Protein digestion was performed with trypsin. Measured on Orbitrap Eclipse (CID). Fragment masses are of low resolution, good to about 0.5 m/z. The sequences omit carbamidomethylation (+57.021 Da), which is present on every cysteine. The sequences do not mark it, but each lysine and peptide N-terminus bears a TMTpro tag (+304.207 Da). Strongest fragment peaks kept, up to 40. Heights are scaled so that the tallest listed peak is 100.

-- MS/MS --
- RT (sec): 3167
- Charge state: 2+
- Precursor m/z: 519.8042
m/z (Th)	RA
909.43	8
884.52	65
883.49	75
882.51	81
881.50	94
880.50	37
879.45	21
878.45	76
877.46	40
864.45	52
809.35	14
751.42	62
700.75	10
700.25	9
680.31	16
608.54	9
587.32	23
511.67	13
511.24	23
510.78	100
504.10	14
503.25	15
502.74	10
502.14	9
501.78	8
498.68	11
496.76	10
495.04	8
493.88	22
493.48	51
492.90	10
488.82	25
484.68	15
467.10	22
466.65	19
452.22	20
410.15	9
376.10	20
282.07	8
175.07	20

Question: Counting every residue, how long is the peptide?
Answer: 7 amino acid residues.

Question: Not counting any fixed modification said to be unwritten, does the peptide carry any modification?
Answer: None.

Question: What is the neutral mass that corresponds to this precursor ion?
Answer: 1037.594 Da. Working: subtract the proton mass 1.00728 from the m/z, then multiply by 2.

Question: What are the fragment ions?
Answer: 175.07: y1; 587.32: y6; 452.22: b1; 680.31: b4; 751.42: b5; 864.45: b6; 510.78: precursor-H2O++

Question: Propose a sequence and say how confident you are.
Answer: FGGNAIR
Chance of being right: 0.95